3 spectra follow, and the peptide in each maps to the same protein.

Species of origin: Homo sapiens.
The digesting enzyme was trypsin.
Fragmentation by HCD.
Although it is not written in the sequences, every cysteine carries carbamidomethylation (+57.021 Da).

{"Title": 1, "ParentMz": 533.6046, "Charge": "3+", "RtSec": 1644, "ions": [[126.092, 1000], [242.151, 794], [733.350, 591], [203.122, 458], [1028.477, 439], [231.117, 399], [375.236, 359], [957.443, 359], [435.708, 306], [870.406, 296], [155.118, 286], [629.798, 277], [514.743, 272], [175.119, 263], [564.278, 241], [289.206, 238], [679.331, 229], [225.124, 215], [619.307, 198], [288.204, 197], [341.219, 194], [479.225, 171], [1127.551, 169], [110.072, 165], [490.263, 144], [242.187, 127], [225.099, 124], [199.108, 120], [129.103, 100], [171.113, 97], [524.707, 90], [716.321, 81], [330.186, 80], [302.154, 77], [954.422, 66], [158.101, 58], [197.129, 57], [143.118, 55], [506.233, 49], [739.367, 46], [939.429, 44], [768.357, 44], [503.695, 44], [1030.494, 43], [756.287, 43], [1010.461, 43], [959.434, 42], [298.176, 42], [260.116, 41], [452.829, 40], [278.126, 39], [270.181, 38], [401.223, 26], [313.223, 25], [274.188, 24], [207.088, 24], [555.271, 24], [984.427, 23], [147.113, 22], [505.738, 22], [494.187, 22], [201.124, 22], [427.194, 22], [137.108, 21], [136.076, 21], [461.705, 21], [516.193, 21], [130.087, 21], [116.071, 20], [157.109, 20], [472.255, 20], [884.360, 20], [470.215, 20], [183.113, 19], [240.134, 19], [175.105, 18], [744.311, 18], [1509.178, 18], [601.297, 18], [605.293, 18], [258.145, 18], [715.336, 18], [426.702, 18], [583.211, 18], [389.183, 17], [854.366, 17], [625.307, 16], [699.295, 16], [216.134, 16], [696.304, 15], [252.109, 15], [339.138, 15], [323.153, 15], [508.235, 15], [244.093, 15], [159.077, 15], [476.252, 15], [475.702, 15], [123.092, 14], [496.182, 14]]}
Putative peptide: [Acetyl]-AKVMVASHNEDTVR (prob. 0.90); or AK[Acetyl]VMVASHNEDTVR (prob. 0.05)
The doubt is over which residue is modified.
Annotation (top candidate): 175.119 [y1+] | 274.188 [y2+] | 375.236 [y3+] | 490.263 [y4+] | 619.307 [y5+] | 733.350 [y6+] | 870.406 [y7+] | 435.708 [y7++] | 957.443 [y8+] | 479.225 [y8++] | 1028.477 [y9+] | 514.743 [y9++] | 1127.551 [y10+] | 564.278 [y10++] | 629.798 [y11++] | 679.331 [y12++] | 242.151 [b2+] | 341.219 [b3+] | 171.113 [b3++] | 472.255 [b4+] | 555.271 [b10++] | 157.109 [y1-H2O+] | 601.297 [y5-H2O+] | 715.336 [y6-H2O+] | 716.321 [y6-NH3+] | 426.702 [y7-H2O++] | 427.194 [y7-NH3++] | 939.429 [y8-H2O+] | 470.215 [y8-H2O++] | 1010.461 [y9-H2O+] | 505.738 [y9-H2O++] | 506.233 [y9-NH3++] | 225.124 [b2-NH3+] | 313.223 [a3+] | 159.077 [int(AS)] | 183.113 [int(TV-H2O)] | 201.124 [int(TV)] | 203.122 [int(VM-CO)] | 207.088 [int(SH-H2O)] | 225.099 [int(SH)] | 231.117 [int(VM)] | 240.134 [int(VAS-H2O)] | 244.093 [int(NE)] | 252.109 [int(HN)] | 258.145 [int(VAS)] | 302.154 [int(MVA)] | 330.186 [int(VMV)] | 389.183 [int(MVAS)] | 401.223 [int(VMVA)] | 496.182 [int(HNED)] | 110.072 [immonium H]

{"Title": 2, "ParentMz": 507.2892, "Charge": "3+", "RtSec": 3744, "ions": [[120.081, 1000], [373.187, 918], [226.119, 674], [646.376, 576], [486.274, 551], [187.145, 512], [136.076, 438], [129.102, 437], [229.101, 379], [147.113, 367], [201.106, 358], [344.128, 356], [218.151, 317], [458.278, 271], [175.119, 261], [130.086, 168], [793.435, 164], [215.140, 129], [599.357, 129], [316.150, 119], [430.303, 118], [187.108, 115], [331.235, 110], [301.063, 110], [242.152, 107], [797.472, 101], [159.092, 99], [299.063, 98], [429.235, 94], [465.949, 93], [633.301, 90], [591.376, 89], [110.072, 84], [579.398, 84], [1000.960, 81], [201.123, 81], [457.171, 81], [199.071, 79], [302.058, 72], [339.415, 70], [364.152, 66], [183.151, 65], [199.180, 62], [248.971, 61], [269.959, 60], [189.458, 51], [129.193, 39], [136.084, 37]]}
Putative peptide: PQFLLQFSEVLAK (prob. 0.99)
Annotation: 147.113 [y1+] | 218.151 [y2+] | 331.235 [y3+] | 430.303 [y4+] | 646.376 [y6+] | 226.119 [b2+] | 373.187 [b3+] | 486.274 [b4+] | 599.357 [b5+] | 129.102 [y1-H2O+] | 130.086 [y1-NH3+] | 201.123 [y2-NH3+] | 458.278 [a4+] | 242.152 [int(LQ)] | 316.150 [int(SEV)] | 364.152 [int(FSE)] | 429.235 [int(SEVL)] | 120.081 [immonium F]

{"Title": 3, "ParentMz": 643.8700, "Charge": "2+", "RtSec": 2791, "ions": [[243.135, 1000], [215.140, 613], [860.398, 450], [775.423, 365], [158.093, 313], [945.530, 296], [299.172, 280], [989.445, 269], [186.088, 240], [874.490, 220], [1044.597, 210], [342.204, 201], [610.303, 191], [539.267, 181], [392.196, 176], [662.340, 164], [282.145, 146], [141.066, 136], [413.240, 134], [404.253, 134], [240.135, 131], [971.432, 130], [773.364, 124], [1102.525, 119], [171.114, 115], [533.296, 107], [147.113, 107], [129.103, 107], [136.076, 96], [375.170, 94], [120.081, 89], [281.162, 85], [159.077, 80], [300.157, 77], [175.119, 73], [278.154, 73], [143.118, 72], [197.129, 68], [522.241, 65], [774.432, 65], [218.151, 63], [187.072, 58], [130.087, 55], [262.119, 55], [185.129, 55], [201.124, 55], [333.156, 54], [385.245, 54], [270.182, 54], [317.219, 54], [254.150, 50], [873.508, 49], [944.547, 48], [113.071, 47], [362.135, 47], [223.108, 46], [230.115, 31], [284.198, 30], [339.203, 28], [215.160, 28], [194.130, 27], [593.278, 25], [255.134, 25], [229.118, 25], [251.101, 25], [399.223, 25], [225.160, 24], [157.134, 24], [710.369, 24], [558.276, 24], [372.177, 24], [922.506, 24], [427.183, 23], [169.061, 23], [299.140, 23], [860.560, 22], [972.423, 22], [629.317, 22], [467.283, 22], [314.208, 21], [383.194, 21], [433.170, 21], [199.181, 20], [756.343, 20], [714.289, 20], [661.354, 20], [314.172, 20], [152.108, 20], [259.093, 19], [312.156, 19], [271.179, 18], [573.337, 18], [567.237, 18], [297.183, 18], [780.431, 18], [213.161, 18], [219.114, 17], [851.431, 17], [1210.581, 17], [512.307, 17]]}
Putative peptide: LEVAVLQ[Deamidated]ESVAK (prob. 0.90)
Annotation: 147.113 [y1+] | 218.151 [y2+] | 317.219 [y3+] | 404.253 [y4+] | 533.296 [y5+] | 662.340 [y6+] | 775.423 [y7+] | 874.490 [y8+] | 945.530 [y9+] | 1044.597 [y10+] | 243.135 [b2+] | 342.204 [b3+] | 413.240 [b4+] | 512.307 [b5+] | 129.103 [y1-H2O+] | 130.087 [y1-NH3+] | 201.124 [y2-NH3+] | 215.140 [a2+] | 314.208 [a3+] | 385.245 [a4+] | 143.118 [int(VA-CO)] | 171.114 [int(VA)] | 213.161 [int(VL)] | 229.118 [int(EV)] | 259.093 [int(Q[Deamidated]E)] | 270.182 [int(VAV)] | 282.145 [int(EVA-H2O)] | 284.198 [int(AVL)] | 300.157 [int(EVA)] | 372.177 [int(LQ[Deamidated]E)] | 399.223 [int(EVAV)]

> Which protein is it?
Proline dehydrogenase 1, mitochondrial (PRODH, O43272).

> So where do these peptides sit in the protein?
PQFLLQFSEVLAK (241-253), LEVAVLQESVAK (277-288), AKVMVASHNEDTVR (491-504).

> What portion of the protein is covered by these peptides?
The peptides cover 39 of the 600 residues, i.e. 6%.